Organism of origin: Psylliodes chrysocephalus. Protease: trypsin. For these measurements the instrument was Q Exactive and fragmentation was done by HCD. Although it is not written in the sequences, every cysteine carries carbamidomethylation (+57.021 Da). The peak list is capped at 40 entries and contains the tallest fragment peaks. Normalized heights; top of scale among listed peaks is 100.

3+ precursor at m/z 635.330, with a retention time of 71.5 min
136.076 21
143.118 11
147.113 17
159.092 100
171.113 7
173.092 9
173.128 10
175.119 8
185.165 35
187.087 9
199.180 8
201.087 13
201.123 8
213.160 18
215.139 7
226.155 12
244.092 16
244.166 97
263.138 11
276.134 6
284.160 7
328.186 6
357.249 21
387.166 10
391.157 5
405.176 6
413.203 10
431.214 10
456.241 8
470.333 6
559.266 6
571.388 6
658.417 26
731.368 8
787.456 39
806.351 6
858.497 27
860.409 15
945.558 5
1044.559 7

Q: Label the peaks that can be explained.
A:
| m/z | ion |
|---|---|
| 147.113 | y1+ |
| 244.166 | y2+ |
| 357.249 | y3+ |
| 470.333 | y4+ |
| 571.388 | y5+ |
| 658.417 | y6+ |
| 787.456 | y7+ |
| 858.497 | y8+ |
| 1044.559 | y9+ |
| 213.160 | b2+ |
| 328.186 | b3+ |
| 456.241 | b4+ |
| 731.368 | b7+ |
| 860.409 | b8+ |
| 226.155 | y2-H2O+ |
| 185.165 | a2+ |
| 173.092 | int. AE-CO |
| 201.087 | int. AE |
| 215.139 | int. TI |
| 244.092 | int. DQ |
| 276.134 | int. QF |
| 387.166 | int. AEW |
| 405.176 | int. FGAE |
| 431.214 | int. ESTI |
| 159.092 | W immonium |

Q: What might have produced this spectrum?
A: LVDQFGAEWAESTIIPK (secure)